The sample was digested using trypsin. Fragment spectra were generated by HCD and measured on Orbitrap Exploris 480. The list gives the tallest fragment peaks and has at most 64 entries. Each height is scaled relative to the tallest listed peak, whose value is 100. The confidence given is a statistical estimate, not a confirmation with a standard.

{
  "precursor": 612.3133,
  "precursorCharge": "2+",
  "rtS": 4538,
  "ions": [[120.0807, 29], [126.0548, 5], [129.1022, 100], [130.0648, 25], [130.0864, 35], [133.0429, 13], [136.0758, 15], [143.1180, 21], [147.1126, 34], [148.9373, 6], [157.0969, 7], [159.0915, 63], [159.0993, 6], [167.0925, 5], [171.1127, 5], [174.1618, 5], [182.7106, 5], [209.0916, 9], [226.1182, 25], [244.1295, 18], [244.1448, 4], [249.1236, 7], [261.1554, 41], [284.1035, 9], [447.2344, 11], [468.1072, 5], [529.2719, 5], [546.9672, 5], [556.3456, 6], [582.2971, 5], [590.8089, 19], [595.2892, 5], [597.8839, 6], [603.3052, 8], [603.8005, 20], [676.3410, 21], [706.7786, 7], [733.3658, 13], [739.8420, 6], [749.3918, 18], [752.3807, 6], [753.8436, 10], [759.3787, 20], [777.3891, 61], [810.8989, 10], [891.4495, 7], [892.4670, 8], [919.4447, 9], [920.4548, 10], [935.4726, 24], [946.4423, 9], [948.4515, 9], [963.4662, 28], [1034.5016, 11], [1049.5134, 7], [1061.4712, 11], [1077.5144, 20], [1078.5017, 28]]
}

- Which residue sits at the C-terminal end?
  K = lysine.

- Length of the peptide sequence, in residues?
  Residue count: 9.

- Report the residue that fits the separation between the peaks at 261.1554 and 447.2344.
  The difference is 186.0790, which corresponds to tryptophan (W), residue mass 186.0793.

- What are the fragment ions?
  120.0807 is Imm-F, 129.1022 is a1, 130.0864 is y1-17, 147.1126 is y1, 157.0969 is b1, 159.0915 is Imm-W, 244.1295 is y2-17, 249.1236 is TF internal, 261.1554 is y2, 447.2344 is y3, 529.2719 is b4, 603.3052 is p-18^2+, 603.8005 is p-17^2+, 676.3410 is b5, 749.3918 is a6, 759.3787 is b6-18, 777.3891 is b6, 935.4726 is a7, 946.4423 is b7-17, 963.4662 is b7, 1049.5134 is y8-18, 1077.5144 is b8

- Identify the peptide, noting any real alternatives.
  1) [Carbamyl]-LRDTFTWNK: 85%

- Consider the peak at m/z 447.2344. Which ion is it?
  At m/z 447.2344: y3, corresponding to the last 3 residues (WNK), charge 1+.